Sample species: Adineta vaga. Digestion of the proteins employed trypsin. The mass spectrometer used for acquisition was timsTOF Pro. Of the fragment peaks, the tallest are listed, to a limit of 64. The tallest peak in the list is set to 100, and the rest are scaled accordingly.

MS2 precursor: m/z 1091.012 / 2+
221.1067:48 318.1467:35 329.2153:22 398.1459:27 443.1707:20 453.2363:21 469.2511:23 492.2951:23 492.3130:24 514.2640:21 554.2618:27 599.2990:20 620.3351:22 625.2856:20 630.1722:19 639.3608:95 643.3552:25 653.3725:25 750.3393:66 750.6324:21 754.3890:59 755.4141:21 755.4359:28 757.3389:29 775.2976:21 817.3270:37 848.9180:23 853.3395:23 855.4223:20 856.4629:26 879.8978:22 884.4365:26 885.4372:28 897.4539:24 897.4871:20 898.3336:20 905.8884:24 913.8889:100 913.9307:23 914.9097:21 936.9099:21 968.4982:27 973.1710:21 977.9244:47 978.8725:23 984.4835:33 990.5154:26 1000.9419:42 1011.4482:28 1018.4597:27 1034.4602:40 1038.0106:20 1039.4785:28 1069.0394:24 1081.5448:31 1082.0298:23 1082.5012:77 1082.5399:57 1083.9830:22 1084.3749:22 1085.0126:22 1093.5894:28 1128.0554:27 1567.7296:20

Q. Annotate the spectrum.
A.
750.3393	y6+
1011.4482	y8+
913.8889	y14++
977.9244	y15++
1034.4602	y16++
492.2951	b4+
639.3608	b5+
754.3890	b6+
984.4835	b8+
1082.5012	prec-NH3++

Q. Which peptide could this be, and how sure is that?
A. LLQHFDETWNFSC(+57.02)ENLK
How sure: confident, 99%

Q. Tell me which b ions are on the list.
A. b4, b5, b6 and b8.

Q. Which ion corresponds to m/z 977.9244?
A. m/z 977.9244 is identified as y15++, representing the last 15 residues (QHFDETWNFSCENLK), charge 2+.

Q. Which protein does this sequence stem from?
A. Adenylosuccinate lyase (QVE165_LOCUS8539, A0A813YFJ6, Adineta steineri), residues 174 to 190; it is shared, with other genes numbering 5.

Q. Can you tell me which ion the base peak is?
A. The m/z 913.8889 peak is y14++, meaning the last 14 residues (HFDETWNFSCENLK), charge 2+.